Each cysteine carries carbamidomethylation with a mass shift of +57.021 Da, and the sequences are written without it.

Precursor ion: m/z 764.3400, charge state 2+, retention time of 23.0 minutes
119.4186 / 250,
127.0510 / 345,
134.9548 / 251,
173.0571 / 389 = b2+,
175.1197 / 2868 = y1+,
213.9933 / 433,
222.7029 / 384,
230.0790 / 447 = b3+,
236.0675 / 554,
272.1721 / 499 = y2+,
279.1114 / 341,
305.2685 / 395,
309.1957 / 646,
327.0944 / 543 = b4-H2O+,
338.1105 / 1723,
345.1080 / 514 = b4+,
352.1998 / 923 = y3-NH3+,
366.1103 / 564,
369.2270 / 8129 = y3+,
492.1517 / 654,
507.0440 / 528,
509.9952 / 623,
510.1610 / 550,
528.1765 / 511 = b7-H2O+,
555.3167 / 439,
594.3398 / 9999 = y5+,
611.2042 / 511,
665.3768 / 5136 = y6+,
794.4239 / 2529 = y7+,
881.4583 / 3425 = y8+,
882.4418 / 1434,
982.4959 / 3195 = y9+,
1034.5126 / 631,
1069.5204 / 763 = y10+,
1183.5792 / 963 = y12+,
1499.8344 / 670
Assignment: GN[Deamidated]GDGGSTSEAPQPPR - very high, 99%
Modified residues: deamidation on N2
Formula: C60H94N20O27
Theoretical neutral mass: 1526.6597 Da
Precursor mass error: +3.7 ppm
Bonds covered: 12 of 15
Protein: Mortality factor 4-like protein 2 (MORF4L2, Q15014)
Location: 84-99
Protein's organism: Homo sapiens
Measured neutral mass: 1526.665 Da

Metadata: The analysed material came from Homo sapiens. Peptide fragmentation: HCD.